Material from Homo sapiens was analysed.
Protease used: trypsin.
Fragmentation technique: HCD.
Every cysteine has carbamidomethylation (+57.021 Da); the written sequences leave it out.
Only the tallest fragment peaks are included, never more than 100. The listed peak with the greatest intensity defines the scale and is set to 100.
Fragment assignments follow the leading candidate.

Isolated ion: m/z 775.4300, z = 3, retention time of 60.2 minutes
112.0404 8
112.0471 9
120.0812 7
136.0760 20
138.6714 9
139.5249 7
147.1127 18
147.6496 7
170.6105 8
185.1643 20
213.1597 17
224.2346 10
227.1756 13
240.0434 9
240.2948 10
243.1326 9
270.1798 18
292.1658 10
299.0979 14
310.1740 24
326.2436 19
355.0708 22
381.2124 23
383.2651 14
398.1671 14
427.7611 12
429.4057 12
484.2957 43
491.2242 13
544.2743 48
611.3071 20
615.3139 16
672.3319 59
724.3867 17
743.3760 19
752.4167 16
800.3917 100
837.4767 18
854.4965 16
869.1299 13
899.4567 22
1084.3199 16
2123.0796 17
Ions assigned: {"y8": 800.3917, "y6": 672.3319, "y4": 544.2743, "y2": 310.1740, "y3": 381.2124, "y9": 899.4567, "int. VL-CO": 185.1643, "imm. Y": 136.0760, "int. LVL": 326.2436, "y7": 743.3760, "b8-H2O": 837.4767, "y1": 147.1127, "int. IVG": 270.1798, "int. VL": 213.1597, "b7-H2O": 724.3867, "y5": 615.3139, "int. LIVG": 383.2651, "int. YAY": 398.1671, "int. LI": 227.1756, "y2-H2O": 292.1658}
Best candidate: IDN(+0.98)SVLVLIVGLSTVGAGAYAYK [about even]; alternatively IDNSVLVLIVGLSTVGAGAYAYK with an M+1 precursor [less likely]
Source protein: Apoptosis-inducing factor 1, mitochondrial (AIFM1, O95831)
Taxon: Homo sapiens
Neutral mass: 2323.268 Da